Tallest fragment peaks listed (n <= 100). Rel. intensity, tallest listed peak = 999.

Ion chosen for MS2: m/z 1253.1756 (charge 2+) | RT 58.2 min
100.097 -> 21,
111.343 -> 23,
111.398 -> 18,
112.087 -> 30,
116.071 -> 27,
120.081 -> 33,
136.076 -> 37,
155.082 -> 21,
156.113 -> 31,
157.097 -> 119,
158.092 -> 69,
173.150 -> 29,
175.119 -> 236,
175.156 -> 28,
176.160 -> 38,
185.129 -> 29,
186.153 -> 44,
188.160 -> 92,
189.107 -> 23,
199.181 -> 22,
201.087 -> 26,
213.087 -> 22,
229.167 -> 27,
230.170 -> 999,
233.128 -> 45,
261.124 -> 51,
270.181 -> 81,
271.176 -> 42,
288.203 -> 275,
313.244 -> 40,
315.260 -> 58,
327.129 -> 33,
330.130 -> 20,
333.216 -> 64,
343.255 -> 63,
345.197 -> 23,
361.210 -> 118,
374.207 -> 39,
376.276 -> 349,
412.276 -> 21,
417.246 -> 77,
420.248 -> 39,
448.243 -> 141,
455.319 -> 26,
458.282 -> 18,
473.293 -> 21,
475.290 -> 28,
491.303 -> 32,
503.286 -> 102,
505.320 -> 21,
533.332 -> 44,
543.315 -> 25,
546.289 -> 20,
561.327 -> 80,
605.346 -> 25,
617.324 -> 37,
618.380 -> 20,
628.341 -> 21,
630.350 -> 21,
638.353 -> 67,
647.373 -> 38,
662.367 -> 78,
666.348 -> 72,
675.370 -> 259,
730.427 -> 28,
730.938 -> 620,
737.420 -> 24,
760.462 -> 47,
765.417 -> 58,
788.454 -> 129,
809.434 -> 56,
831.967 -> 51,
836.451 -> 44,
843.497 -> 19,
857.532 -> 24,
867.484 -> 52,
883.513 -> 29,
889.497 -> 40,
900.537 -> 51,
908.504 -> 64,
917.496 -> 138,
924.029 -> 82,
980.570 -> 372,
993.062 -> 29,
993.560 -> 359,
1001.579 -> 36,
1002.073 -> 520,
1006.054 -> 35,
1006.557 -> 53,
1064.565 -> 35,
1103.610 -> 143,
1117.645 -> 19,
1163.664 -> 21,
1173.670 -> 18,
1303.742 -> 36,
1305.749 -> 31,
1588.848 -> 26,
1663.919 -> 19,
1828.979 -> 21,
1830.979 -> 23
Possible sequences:
1. (tmt)-MSLNLEPDNVGVVVFGNDK(tmt) (prob. 0.99)
Modified residues: a TMT 6/10/11-plex tag on the N-terminus and a TMT 6/10/11-plex tag on K19
Precursor mass error: +0.6 ppm
Share of listed intensity explained: 37%
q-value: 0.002
Protein match: ATP synthase F(1) complex subunit alpha, mitochondrial (Atp5f1a, Q03265)
Protein positions: 105-123
Species: Mus musculus
Precursor neutral mass: 2504.337 Da
Peptide ends: one end was not made by the enzyme
Labelled peaks: y1 = 376.28; y2 = 491.30; y3 = 605.35; y4 = 662.37; y5 = 809.43; y6 = 908.50; y9 = 1163.66; y13 = 1588.85; y15 = 1830.98; b1 = 361.21; b2 = 448.24; b3 = 561.33; b4 = 675.37; b5 = 788.45; b6 = 917.50; y2-H2O = 473.29; y18-NH3(2+) = 1064.57; b3-H2O = 543.32; a1 = 333.22; a2 = 420.25; a3 = 533.33; a4 = 647.37; a5 = 760.46; a6 = 889.50; int(PDN) = 327.13; imm(F) = 120.08; whole tag = 230.17

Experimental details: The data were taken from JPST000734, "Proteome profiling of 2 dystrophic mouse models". The sample derives from Mus musculus. Cleaved with trypsin. Which instrument and fragmentation? Q Exactive and HCD.